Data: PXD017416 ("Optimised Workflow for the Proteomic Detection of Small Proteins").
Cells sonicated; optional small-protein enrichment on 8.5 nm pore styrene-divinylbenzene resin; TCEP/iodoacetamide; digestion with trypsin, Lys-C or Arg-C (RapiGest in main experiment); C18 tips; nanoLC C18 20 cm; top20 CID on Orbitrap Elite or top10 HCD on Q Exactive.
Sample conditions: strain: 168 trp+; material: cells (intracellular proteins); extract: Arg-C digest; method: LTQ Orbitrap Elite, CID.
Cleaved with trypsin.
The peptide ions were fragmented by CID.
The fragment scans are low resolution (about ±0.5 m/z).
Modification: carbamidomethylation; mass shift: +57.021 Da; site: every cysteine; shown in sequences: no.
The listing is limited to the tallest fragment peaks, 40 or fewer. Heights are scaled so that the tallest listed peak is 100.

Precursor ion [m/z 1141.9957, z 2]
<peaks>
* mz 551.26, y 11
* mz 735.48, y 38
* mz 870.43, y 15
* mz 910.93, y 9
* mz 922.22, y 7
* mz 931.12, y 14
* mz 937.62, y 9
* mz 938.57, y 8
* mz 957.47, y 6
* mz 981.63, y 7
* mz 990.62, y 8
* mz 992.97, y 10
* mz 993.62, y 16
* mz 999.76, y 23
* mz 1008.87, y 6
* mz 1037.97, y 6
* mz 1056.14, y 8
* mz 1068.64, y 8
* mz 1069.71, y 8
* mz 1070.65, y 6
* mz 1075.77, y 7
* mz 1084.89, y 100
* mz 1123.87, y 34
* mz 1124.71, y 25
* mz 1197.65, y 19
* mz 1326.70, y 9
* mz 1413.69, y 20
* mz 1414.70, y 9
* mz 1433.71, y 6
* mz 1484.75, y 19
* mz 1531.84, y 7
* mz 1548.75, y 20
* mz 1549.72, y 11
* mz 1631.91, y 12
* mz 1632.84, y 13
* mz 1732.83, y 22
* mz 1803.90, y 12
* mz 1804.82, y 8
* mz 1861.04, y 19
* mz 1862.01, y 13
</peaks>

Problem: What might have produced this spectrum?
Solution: {"DGIHGATFASEEMSDSSEEKR": "firm, 99%"}

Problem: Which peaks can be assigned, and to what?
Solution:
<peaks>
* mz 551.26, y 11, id b6
* mz 735.48, y 38, id y6
* mz 870.43, y 15, id b9
* mz 910.93, y 9, id n/a
* mz 922.22, y 7, id y17-H2O^2
* mz 931.12, y 14, id y17^2
* mz 937.62, y 9, id y8
* mz 938.57, y 8, id n/a
* mz 957.47, y 6, id b10
* mz 981.63, y 7, id n/a
* mz 990.62, y 8, id y18-H2O^2
* mz 992.97, y 10, id n/a
* mz 993.62, y 16, id n/a
* mz 999.76, y 23, id y18^2
* mz 1008.87, y 6, id n/a
* mz 1037.97, y 6, id n/a
* mz 1056.14, y 8, id y19^2
* mz 1068.64, y 8, id y9 or b11-H2O
* mz 1069.71, y 8, id n/a
* mz 1070.65, y 6, id n/a
* mz 1075.77, y 7, id y20-H2O^2
* mz 1084.89, y 100, id y20^2
* mz 1123.87, y 34, id n/a
* mz 1124.71, y 25, id n/a
* mz 1197.65, y 19, id y10
* mz 1326.70, y 9, id y11
* mz 1413.69, y 20, id y12
* mz 1414.70, y 9, id y12 iso1
* mz 1433.71, y 6, id b14
* mz 1484.75, y 19, id y13
* mz 1531.84, y 7, id n/a
* mz 1548.75, y 20, id b15
* mz 1549.72, y 11, id b15 iso1
* mz 1631.91, y 12, id y14
* mz 1632.84, y 13, id y14 iso1
* mz 1732.83, y 22, id y15
* mz 1803.90, y 12, id y16
* mz 1804.82, y 8, id y16 iso1
* mz 1861.04, y 19, id y17
* mz 1862.01, y 13, id y17 iso1
</peaks>

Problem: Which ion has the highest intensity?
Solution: The ion y20^2 gives the peak at m/z 1084.89; it corresponds to the last 20 residues (GIHGATFASEEMSDSSEEKR), charge 2+.

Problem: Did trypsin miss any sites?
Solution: 1, namely after K20.